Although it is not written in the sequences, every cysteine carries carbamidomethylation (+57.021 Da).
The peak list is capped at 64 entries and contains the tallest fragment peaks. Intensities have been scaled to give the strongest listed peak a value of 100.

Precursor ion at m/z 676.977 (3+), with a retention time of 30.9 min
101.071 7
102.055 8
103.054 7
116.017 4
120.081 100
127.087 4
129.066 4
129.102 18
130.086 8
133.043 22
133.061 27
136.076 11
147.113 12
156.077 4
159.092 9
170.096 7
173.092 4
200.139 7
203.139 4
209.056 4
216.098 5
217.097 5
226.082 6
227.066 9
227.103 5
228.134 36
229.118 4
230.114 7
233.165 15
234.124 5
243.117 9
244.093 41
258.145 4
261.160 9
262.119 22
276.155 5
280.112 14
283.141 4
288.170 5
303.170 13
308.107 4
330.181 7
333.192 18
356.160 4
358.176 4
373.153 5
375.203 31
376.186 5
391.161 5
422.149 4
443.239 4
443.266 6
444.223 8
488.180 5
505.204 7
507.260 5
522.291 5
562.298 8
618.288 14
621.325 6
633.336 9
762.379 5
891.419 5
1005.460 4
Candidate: DQFNLVCFNEEATQWK (0.99)
Monoisotopic mass: 2027.9047 Da
Cleavages seen: 11 of 15
Protein match: Inter-alpha-trypsin inhibitor heavy chain 4 (ITIH4, A0A3Q2H3F6)
Residues: 384-399
Species: Equus caballus
Residues the ladder does not order: D1-Q2, V6-F8, T13-Q14
Assigned peaks: [(147.113, "y(1)+ +K"), (333.192, "y(2)+ +W"), (562.298, "y(4)+ +TQ"), (633.336, "y(5)+ +A"), (762.379, "y(6)+ +E"), (891.419, "y(7)+ +E"), (1005.460, "y(8)+ +N"), (244.093, "b(2)+ +DQ"), (391.161, "b(3)+ +F"), (505.204, "b(4)+ +N"), (618.288, "b(5)+ +L"), (129.102, "y(1)-H2O+"), (130.086, "y(1)-NH3+"), (443.239, "y(3)-H2O+"), (444.223, "y(3)-NH3+"), (226.082, "b(2)-H2O+"), (227.066, "b(2)-NH3+"), (373.153, "b(3)-H2O+"), (488.180, "b(4)-NH3+"), (216.098, "a(2)+"), (173.092, "int AT"), (200.139, "int NL-CO"), (228.134, "int NL"), (230.114, "int TQ"), (234.124, "int FN-CO"), (262.119, "int FN"), (280.112, "int CF-CO"), (308.107, "int CF"), (375.203, "int FNL"), (422.149, "int CFN"), (101.071, "imm. Q"), (102.055, "imm. E"), (120.081, "imm. F"), (133.043, "imm. C(cam)"), (159.092, "imm. W")]

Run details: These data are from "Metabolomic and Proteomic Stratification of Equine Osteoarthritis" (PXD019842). The biological source of the sample is Equus caballus. Recorded for this sample: material: synovial fluid; extract: ProteoMiner depleted. The digesting enzyme was trypsin. Instrument | Q Exactive.